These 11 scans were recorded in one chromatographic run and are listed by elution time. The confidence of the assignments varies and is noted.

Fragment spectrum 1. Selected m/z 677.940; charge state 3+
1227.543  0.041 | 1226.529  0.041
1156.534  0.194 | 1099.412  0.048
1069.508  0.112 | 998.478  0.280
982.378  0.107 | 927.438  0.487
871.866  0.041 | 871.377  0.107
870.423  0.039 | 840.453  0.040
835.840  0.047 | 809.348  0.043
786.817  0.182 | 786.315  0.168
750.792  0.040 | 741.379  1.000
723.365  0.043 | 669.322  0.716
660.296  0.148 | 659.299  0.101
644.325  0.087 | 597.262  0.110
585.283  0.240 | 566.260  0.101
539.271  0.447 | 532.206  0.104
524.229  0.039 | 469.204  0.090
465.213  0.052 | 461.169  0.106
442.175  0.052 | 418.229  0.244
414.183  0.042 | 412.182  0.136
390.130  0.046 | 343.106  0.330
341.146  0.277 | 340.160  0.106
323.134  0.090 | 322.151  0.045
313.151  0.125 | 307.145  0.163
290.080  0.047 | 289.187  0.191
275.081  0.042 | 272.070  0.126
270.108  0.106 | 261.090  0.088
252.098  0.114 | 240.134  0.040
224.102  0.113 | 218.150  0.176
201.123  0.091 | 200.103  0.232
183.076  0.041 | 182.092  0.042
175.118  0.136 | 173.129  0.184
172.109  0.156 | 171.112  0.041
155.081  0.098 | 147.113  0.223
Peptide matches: {"EC[+57.0215]AVANC[+57.0215]KEC[+57.0215]ENTGTC[+57.0215]K at M+1": "confident, 99%"}
Species: Giardia intestinalis
Neutral mass: 2030.798 Da (M+1 peak)
Assignments:
| m/z | ion |
|---|---|
| 147.113 | y1 |
| 307.145 | y2 |
| 465.213 | y4 |
| 566.260 | y5 |
| 809.348 | y7 |
| 1226.529 | y10 |
| 750.792 | y12++ |
| 786.315 | y13++ |
| 835.840 | y14++ |
| 871.377 | y15++ |
| 290.080 | b2 |
| 224.102 | y4-H2O++ |
| 272.070 | b2-H2O |
| 343.106 | b3-H2O |
| 442.175 | b4-H2O |
| 786.817 | y13++ 13C |
| 1227.543 | y10 13C |

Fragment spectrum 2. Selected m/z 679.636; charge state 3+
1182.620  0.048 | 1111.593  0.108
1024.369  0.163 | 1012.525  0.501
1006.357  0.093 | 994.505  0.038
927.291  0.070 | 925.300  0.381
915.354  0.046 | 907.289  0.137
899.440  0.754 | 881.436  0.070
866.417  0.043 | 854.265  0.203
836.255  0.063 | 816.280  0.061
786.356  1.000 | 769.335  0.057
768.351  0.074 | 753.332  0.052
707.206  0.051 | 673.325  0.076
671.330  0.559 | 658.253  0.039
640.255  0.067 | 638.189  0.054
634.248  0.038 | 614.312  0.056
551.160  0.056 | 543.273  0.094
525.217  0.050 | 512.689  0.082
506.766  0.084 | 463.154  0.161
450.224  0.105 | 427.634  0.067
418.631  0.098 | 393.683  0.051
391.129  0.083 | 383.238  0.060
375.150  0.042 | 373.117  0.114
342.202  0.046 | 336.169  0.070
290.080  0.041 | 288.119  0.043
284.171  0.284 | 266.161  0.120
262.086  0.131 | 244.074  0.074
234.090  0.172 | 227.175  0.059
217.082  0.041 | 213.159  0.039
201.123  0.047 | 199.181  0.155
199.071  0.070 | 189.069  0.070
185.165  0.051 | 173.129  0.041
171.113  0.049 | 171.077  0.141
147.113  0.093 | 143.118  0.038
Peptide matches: {"C[+57.0215]TEC[+57.0215]SSEAVLIDGAC[+57.0215]VHK at M+1": "confident, 99%"}
Species: Giardia intestinalis
Neutral mass: 2035.886 Da (M+1 peak)
Assignments:
| m/z | ion |
|---|---|
| 147.113 | y1 |
| 284.171 | y2 |
| 383.238 | y3 |
| 543.273 | y4 |
| 614.312 | y5 |
| 671.330 | y6 |
| 336.169 | y6++ |
| 786.356 | y7 |
| 393.683 | y7++ |
| 899.440 | y8 |
| 450.224 | y8++ |
| 1012.525 | y9 |
| 506.766 | y9++ |
| 1111.593 | y10 |
| 1182.620 | y11 |
| 262.086 | b2 |
| 391.129 | b3 |
| 551.160 | b4 |
| 638.189 | b5 |
| 854.265 | b7 |
| 925.300 | b8 |
| 1024.369 | b9 |
| 266.161 | y2-H2O |
| 768.351 | y7-H2O |
| 769.335 | y7-NH3 |
| 881.436 | y8-H2O |
| 994.505 | y9-H2O |
| 244.074 | b2-H2O |
| 373.117 | b3-H2O |
| 707.206 | b6-H2O |
| 836.255 | b7-H2O |
| 907.289 | b8-H2O |
| 1006.357 | b9-H2O |
| 234.090 | a2 |
| 143.118 | internal-AV-CO |
| 171.113 | internal-AV |
| 185.165 | internal-VL-CO |
| 199.071 | internal-SE-H2O |
| 199.181 | internal-LI-CO |
| 213.159 | internal-VL |
| 217.082 | internal-SE |
| 227.175 | internal-LI |
| 288.119 | internal-SEA |
| 290.080 | internal-EC[+57.0215] |
| 342.202 | internal-LID |
| 375.150 | internal-SSEA |

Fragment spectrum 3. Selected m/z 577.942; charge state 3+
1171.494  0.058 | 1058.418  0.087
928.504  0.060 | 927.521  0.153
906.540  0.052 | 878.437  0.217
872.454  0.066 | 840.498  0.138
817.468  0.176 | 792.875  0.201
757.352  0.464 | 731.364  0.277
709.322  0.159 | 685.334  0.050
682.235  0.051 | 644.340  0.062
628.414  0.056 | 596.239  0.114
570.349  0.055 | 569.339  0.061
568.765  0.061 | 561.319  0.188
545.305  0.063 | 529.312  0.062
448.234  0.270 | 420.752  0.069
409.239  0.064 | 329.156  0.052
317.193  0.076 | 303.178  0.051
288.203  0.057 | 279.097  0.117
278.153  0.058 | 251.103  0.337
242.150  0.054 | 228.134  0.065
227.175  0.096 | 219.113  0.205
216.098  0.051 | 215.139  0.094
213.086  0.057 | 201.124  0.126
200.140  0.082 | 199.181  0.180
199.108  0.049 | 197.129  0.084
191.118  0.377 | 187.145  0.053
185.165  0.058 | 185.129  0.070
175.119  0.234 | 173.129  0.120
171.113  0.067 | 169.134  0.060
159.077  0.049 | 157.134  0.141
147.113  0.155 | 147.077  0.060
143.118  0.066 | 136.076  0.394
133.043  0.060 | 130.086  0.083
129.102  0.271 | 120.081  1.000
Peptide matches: {"FAGSTNGAGDTGLIMAAR, carrying a sodium ion in place of a proton (+21.982 Da) at an undetermined site": "tentative, 40%"}
Neutral mass: 1730.804 Da
Assignments:
| m/z | ion |
|---|---|
| 175.119 | y1 |
| 317.193 | y3 |
| 448.234 | y4 |
| 561.319 | y5 |
| 685.334 | y14++ |
| 757.352 | y16++ |
| 792.875 | y17++ |
| 219.113 | b2 |
| 1058.418 | b12 |
| 1171.494 | b13 |
| 191.118 | a2 |
| 216.098 | internal-AGS |
| 120.081 | F immonium |

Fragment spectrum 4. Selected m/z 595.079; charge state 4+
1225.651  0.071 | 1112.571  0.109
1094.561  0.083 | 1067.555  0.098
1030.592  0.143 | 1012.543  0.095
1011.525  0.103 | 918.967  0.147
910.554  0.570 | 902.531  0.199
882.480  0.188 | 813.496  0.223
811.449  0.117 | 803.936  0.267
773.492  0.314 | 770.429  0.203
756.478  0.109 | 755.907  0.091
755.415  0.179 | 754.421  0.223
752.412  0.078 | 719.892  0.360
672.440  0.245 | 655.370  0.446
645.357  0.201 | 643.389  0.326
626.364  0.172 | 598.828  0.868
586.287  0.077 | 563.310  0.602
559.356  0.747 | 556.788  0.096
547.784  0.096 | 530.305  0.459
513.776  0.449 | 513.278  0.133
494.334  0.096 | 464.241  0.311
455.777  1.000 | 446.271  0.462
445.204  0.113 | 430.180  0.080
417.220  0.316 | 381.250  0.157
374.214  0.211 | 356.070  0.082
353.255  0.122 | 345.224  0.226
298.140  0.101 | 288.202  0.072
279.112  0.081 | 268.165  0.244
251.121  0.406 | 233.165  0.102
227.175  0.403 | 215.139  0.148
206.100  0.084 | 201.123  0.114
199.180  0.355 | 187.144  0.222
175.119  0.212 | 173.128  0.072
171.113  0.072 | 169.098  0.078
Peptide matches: {"ILVTIDDPAEIAVVANRPDAQR at M+1": "confident, 99%"}
Species: Giardia intestinalis
Neutral mass: 2376.287 Da (M+1 peak)
Assignments:
| m/z | ion |
|---|---|
| 175.119 | y1 |
| 374.214 | y3 |
| 464.241 | y8++ |
| 513.776 | y9++ |
| 563.310 | y10++ |
| 598.828 | y11++ |
| 655.370 | y12++ |
| 719.892 | y13++ |
| 755.415 | y14++ |
| 803.936 | y15++ |
| 918.967 | y17++ |
| 227.175 | b2 |
| 770.429 | b7 |
| 1067.555 | b10 |
| 752.412 | b7-H2O |
| 199.180 | a2 |
| 298.140 | internal-PAE |

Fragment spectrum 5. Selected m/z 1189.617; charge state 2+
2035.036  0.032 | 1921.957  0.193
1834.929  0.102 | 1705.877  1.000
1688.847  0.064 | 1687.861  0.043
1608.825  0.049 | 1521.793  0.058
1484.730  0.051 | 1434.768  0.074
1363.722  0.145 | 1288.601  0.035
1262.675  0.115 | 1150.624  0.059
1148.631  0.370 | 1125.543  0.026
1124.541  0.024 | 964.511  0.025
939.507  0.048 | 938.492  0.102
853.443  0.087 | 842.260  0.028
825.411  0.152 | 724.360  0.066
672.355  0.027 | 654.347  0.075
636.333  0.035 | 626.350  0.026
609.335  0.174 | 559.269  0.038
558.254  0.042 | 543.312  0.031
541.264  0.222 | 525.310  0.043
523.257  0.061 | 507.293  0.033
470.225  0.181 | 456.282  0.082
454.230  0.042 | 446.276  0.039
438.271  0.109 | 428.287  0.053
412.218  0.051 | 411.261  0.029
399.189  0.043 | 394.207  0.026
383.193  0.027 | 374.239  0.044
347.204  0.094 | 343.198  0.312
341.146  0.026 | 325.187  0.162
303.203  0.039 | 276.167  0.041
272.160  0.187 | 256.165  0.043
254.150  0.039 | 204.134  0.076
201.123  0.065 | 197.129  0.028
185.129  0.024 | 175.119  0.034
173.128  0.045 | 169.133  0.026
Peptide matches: {"SIAALSEPSSATNPILTDYVATR at M+1": "confident, 99%"}
Species: Giardia intestinalis
Neutral mass: 2377.219 Da (M+1 peak)
Assignments:
| m/z | ion |
|---|---|
| 175.119 | y1 |
| 276.167 | y2 |
| 347.204 | y3 |
| 446.276 | y4 |
| 609.335 | y5 |
| 724.360 | y6 |
| 825.411 | y7 |
| 938.492 | y8 |
| 1148.631 | y10 |
| 1262.675 | y11 |
| 1363.722 | y12 |
| 1434.768 | y13 |
| 1521.793 | y14 |
| 1608.825 | y15 |
| 1705.877 | y16 |
| 853.443 | y16++ |
| 1834.929 | y17 |
| 1921.957 | y18 |
| 2035.036 | y19 |
| 201.123 | b2 |
| 272.160 | b3 |
| 343.198 | b4 |
| 456.282 | b5 |
| 543.312 | b6 |
| 672.355 | b7 |
| 1687.861 | y16-H2O |
| 1688.847 | y16-NH3 |
| 254.150 | b3-H2O |
| 325.187 | b4-H2O |
| 438.271 | b5-H2O |
| 654.347 | b7-H2O |
| 173.128 | a2 |
| 428.287 | a5 |
| 185.129 | internal-IA |
| 256.165 | internal-IAA |
| 558.254 | internal-PSSATN |

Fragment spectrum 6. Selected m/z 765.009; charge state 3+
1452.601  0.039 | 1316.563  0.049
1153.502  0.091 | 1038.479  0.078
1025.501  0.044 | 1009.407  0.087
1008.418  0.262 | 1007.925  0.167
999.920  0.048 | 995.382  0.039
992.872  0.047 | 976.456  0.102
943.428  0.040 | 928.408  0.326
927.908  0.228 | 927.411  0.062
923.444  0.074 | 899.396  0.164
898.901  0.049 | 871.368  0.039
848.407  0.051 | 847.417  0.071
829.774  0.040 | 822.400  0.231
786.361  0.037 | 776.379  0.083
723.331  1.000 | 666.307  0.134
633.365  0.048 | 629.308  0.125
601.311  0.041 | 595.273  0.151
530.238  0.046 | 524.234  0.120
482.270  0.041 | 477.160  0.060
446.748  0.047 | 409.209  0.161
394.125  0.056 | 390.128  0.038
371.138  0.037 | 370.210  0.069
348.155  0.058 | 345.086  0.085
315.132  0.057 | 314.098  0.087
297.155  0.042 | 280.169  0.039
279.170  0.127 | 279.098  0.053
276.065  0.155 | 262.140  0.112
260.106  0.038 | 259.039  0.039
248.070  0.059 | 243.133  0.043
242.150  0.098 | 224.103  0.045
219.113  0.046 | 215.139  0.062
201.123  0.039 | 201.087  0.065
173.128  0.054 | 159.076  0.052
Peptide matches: {"AGIQC[+57.0215]VFAEYDDTVGAADFDK at M+1": "confident, 99%"}
Species: Giardia intestinalis
Neutral mass: 2292.005 Da (M+1 peak)
Assignments:
| m/z | ion |
|---|---|
| 262.140 | y2 |
| 409.209 | y3 |
| 524.234 | y4 |
| 595.273 | y5 |
| 666.307 | y6 |
| 723.331 | y7 |
| 822.400 | y8 |
| 923.444 | y9 |
| 1038.479 | y10 |
| 1153.502 | y11 |
| 1316.563 | y12 |
| 242.150 | b3 |
| 370.210 | b4 |
| 530.238 | b5 |
| 629.308 | b6 |
| 776.379 | b7 |
| 847.417 | b8 |
| 976.456 | b9 |
| 1452.601 | b13-H2O |
| 601.311 | a6 |
| 173.128 | internal-TV-CO |
| 201.087 | internal-AE |
| 201.123 | internal-TV |
| 219.113 | internal-FA |
| 260.106 | internal-C[+57.0215]V |
| 279.098 | internal-YD |
| 315.132 | internal-GAAD |
| 348.155 | internal-FAE |
| 394.125 | internal-YDD |

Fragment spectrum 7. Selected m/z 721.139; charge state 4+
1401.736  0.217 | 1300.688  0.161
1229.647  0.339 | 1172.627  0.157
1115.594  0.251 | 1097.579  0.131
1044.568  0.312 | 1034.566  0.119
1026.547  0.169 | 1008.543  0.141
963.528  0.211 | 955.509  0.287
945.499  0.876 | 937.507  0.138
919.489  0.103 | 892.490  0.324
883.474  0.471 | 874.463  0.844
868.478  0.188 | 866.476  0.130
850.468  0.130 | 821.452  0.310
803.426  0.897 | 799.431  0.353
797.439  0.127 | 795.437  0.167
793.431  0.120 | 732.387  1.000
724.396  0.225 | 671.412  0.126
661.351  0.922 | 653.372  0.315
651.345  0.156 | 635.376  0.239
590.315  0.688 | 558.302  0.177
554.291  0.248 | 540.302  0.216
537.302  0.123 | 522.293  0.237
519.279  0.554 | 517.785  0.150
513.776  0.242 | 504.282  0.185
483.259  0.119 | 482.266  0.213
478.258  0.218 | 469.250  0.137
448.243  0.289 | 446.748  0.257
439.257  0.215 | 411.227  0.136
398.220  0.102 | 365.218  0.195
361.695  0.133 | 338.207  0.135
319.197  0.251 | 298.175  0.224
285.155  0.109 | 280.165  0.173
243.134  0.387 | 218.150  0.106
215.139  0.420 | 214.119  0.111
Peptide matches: {"ELLTTLGSASAAPAPVTAGGAVAAAAAAAETAK at M+1": "confident, 98%"}
Species: Giardia intestinalis
Neutral mass: 2880.527 Da (M+1 peak)
Assignments:
| m/z | ion |
|---|---|
| 218.150 | y2 |
| 319.197 | y3 |
| 448.243 | y4 |
| 519.279 | y5 |
| 590.315 | y6 |
| 661.351 | y7 |
| 732.387 | y8 |
| 803.426 | y9 |
| 874.463 | y10 |
| 945.499 | y11 |
| 1172.627 | y14 |
| 1229.647 | y15 |
| 1300.688 | y16 |
| 1401.736 | y17 |
| 799.431 | y19++ |
| 883.474 | y21++ |
| 243.134 | b2 |
| 1044.568 | b11 |
| 1115.594 | b12 |
| 338.207 | b3-H2O |
| 439.257 | b4-H2O |
| 540.302 | b5-H2O |
| 797.439 | b8-H2O |
| 868.478 | b9-H2O |
| 955.509 | b10-H2O |
| 1026.547 | b11-H2O |
| 1097.579 | b12-H2O |
| 215.139 | a2 |
| 214.119 | internal-AAA |
| 280.165 | internal-PVT-H2O |
| 285.155 | internal-GGAV |
| 298.175 | internal-PVT |
| 365.218 | internal-PAPV |
| 483.259 | internal-PVTAGG |
| 537.302 | internal-PAPVTA |

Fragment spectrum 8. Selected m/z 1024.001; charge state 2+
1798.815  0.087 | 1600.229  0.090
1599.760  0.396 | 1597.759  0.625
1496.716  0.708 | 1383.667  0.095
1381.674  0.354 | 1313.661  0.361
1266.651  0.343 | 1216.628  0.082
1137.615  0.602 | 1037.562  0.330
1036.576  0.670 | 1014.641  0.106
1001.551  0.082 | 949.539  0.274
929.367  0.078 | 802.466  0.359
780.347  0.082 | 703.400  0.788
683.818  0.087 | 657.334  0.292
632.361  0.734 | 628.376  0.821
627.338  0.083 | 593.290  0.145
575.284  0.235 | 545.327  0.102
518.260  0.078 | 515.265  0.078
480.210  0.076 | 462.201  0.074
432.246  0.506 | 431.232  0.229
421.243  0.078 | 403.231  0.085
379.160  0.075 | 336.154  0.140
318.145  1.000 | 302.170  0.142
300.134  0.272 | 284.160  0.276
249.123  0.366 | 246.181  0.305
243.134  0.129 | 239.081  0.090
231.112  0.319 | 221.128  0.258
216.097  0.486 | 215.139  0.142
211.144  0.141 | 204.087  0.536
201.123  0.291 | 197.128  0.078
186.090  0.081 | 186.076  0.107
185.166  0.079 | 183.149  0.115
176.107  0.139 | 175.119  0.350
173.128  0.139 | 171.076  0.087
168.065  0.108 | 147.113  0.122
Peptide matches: {"FTSLTDDETSFVASLGEVK at M+1": "confident, 99%"}
Species: Giardia intestinalis
Neutral mass: 2045.987 Da (M+1 peak)
Assignments:
| m/z | ion |
|---|---|
| 147.113 | y1 |
| 246.181 | y2 |
| 432.246 | y4 |
| 545.327 | y5 |
| 632.361 | y6 |
| 703.400 | y7 |
| 802.466 | y8 |
| 949.539 | y9 |
| 1036.576 | y10 |
| 1137.615 | y11 |
| 1266.651 | y12 |
| 1381.674 | y13 |
| 1496.716 | y14 |
| 1597.759 | y15 |
| 249.123 | b2 |
| 336.154 | b3 |
| 780.347 | b7 |
| 231.112 | b2-H2O |
| 318.145 | b3-H2O |
| 431.232 | b4-H2O |
| 221.128 | a2 |
| 173.128 | internal-SL-CO |
| 197.128 | internal-LT-H2O |
| 201.123 | internal-SL |
| 215.139 | internal-LT |
| 284.160 | internal-TSL-H2O |
| 302.170 | internal-TSL |

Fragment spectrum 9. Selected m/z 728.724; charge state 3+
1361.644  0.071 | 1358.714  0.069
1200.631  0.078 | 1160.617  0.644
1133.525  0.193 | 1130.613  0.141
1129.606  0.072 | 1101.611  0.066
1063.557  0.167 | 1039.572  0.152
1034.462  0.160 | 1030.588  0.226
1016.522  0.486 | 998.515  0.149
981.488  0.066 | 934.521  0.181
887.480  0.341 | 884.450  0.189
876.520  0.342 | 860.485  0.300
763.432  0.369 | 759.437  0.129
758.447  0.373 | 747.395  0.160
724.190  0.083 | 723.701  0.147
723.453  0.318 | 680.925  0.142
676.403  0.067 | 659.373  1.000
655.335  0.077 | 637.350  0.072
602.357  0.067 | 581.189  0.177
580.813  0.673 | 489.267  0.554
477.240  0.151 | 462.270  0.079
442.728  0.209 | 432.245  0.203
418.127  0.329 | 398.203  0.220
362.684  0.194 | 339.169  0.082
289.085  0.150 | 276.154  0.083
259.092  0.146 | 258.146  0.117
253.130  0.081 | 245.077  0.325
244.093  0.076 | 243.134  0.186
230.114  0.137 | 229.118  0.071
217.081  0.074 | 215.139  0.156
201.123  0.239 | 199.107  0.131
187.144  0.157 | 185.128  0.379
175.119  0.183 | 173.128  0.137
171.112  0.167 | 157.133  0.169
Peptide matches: {"GLPTTAANVSAALEEVGLGGVEK at M+1": "confident, 99%"}
Species: Giardia intestinalis
Neutral mass: 2183.150 Da (M+1 peak)
Assignments:
| m/z | ion |
|---|---|
| 276.154 | y2 |
| 432.245 | y4 |
| 489.267 | y5 |
| 602.357 | y6 |
| 659.373 | y7 |
| 758.447 | y8 |
| 887.480 | y9 |
| 1016.522 | y10 |
| 1129.606 | y11 |
| 1200.631 | y12 |
| 1358.714 | y14 |
| 1063.557 | y22++ |
| 171.112 | b2 |
| 258.146 | y2-H2O |
| 998.515 | y10-H2O |
| 230.114 | internal-SAA |
| 1130.613 | y11 13C |

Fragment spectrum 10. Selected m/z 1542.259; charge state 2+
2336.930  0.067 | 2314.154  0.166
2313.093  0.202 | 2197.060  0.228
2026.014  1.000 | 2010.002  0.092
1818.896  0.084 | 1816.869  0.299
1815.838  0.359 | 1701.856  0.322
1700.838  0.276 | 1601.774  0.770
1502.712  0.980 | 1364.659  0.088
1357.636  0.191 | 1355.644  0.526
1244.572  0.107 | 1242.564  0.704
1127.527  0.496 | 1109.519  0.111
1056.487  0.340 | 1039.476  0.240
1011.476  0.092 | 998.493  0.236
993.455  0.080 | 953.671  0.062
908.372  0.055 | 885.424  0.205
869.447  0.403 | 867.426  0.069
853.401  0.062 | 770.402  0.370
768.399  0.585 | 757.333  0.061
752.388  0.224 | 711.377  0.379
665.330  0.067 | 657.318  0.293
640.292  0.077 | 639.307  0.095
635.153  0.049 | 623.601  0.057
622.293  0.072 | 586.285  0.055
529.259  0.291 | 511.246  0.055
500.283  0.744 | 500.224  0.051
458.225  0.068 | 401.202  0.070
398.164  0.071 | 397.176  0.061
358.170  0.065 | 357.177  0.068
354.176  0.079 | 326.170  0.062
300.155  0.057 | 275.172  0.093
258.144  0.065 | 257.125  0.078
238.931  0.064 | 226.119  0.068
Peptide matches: {"ADLTGAQLDGNPLDVVFLDEETGPNPQQK at M+2": "confident, 99%"}
Species: Giardia intestinalis
Neutral mass: 3082.503 Da (M+2 peak)
Assignments:
| m/z | ion |
|---|---|
| 275.172 | y2 |
| 500.283 | y4 |
| 711.377 | y6 |
| 768.399 | y7 |
| 869.447 | y8 |
| 998.493 | y9 |
| 1127.527 | y10 |
| 1242.564 | y11 |
| 1355.644 | y12 |
| 1502.712 | y13 |
| 1601.774 | y14 |
| 1700.838 | y15 |
| 2026.014 | y18 |
| 2197.060 | y20 |
| 300.155 | b3 |
| 401.202 | b4 |
| 458.225 | b5 |
| 529.259 | b6 |
| 657.318 | b7 |
| 770.402 | b8 |
| 885.424 | b9 |
| 1056.487 | b11 |
| 258.144 | y2-NH3 |
| 1109.519 | y10-H2O |
| 511.246 | b6-H2O |
| 639.307 | b7-H2O |
| 640.292 | b7-NH3 |
| 752.388 | b8-H2O |
| 867.426 | b9-H2O |
| 1039.476 | b11-NH3 |
| 226.119 | internal-PQ |
| 257.125 | internal-QQ |
| 326.170 | internal-PLD |
| 354.176 | internal-PQQ |
| 357.177 | internal-QLD |
| 358.170 | internal-TGAQ |

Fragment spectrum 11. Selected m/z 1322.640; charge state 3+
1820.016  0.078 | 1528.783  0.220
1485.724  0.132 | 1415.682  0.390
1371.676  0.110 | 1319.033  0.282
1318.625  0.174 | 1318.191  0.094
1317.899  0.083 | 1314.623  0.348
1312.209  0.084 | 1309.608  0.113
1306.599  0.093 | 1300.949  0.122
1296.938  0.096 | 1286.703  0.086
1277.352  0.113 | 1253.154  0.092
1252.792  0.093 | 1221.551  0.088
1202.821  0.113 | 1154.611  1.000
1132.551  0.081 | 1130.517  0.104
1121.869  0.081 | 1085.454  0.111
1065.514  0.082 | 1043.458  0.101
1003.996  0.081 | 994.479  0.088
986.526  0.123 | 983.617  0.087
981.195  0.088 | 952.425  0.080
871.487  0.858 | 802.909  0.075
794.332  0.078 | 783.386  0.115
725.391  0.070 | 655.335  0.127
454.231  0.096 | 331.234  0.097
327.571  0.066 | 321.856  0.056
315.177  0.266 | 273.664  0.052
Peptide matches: {"ITDPDIQSC[+57.0215]VLEIMGTNVATNYITC[+57.0215]PADPNDTLAIK at M+2": "fairly confident, 85%"}
Species: Giardia intestinalis
Neutral mass: 3964.898 Da (M+2 peak)
Assignments:
| m/z | ion |
|---|---|
| 331.234 | y3 |
| 871.487 | y8 |
| 986.526 | y9 |
| 1154.611 | y11 |
| 1314.623 | y12 |
| 1415.682 | y13 |
| 1528.783 | y14 |
| 655.335 | b6 |
| 783.386 | b7 |
| 454.231 | internal-PDIQ |

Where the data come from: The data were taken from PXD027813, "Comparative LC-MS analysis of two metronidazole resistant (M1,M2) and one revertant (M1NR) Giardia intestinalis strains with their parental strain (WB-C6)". Species sampled: Giardia lamblia ATCC 50803. Experimental condition: material: trophozoite cells; medium: TYI-S-33; strain: WB-C6; genotype: parental, metronidazole sensitive. The digestion used trypsin. Precursors were fragmented using HCD; instrument: Q Exactive Plus.